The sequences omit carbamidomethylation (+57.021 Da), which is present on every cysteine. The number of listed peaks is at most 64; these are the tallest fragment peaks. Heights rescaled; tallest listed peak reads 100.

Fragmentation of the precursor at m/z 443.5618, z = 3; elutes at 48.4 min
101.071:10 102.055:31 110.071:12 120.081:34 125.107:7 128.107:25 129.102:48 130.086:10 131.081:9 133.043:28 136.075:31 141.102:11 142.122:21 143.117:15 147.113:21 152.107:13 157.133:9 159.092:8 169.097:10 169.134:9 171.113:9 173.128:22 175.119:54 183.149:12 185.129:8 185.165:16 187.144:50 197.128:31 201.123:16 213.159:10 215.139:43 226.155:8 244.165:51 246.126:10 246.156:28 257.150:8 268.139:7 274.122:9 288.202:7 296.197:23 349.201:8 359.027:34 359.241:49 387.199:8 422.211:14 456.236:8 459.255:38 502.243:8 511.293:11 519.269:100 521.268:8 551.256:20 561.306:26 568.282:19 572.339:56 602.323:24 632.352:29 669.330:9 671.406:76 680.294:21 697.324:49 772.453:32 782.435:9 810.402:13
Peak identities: 175.12: y1 | 246.16: y2 | 359.24: y3 | 519.27: y4 | 632.35: y5 | 568.28: b4 | 697.32: b5 | 810.40: b6 | 502.24: y4-NH3 | 422.21: b3-NH3 | 551.26: b4-NH3 | 680.29: b5-NH3 | 669.33: a5 | 101.07: Q immonium | 102.06: E immonium | 133.04: C(cam) immonium
Shortlist:
1) (+26)-QRQEELCLAR (speculative, 30%)

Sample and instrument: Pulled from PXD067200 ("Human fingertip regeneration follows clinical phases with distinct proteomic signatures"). The biological source of the sample is Homo sapiens. Experimental condition: material: wound fluid; clinical group: fingertip amputation wound; treatment: silicone finger cap. The protein sample was treated with trypsin for digestion. Mass spectrometer used: Q Exactive HF.